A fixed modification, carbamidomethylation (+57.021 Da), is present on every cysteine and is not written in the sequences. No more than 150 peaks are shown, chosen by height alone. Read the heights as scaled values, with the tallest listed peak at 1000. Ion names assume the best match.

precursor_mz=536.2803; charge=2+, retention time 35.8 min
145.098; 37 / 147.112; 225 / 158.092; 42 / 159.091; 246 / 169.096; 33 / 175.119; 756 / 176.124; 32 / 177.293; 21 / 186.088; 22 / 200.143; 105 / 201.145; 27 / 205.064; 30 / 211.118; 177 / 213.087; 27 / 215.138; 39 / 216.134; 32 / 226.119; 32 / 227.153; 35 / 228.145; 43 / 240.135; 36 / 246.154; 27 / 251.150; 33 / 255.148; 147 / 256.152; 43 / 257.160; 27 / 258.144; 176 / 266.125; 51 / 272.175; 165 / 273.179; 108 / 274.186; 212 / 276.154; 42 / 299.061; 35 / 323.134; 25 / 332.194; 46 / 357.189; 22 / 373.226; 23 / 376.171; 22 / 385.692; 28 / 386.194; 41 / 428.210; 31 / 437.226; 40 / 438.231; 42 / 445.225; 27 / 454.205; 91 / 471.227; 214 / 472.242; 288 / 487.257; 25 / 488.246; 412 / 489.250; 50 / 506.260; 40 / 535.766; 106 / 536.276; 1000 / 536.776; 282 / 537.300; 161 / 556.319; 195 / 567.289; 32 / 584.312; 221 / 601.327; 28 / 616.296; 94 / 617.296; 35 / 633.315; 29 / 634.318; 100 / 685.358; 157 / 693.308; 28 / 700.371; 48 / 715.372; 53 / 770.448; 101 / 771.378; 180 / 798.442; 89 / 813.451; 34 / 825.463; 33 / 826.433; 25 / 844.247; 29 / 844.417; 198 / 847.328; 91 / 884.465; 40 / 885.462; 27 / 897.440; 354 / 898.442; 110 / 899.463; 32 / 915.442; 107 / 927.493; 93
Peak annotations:
mz,ion
158.092,y1-17
175.119,y1
176.124,y1 iso1
211.118,b2-17
228.145,b2
357.189,b3
454.205,b4-17
471.227,b4
488.246,y4
489.250,y4 iso1
536.276,prec^2
536.776,prec^2 iso1
556.319,a5
567.289,b5-17
584.312,b5
601.327,y5
715.372,y6
844.417,y7
897.440,b8
898.442,b8 iso1
Best candidate: ARENIPTDR [firm]
Modified residues: none
Formula: C43H74N16O16
Calculated monoisotopic mass: 1070.5469 Da
Mass error: -0.8 ppm
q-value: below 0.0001
Protein match: Pre-mRNA-processing factor 6 (PRPF6, O94906)
Position in protein: 456-464
Neutral mass: 1070.546 Da
Order not shown by the fragments: A1-R2, P6-D8

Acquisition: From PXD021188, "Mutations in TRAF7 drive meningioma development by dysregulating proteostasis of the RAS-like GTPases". Source species: Homo sapiens. Peptides were generated by digestion with trypsin. The mass spectrometer was Q Exactive HF.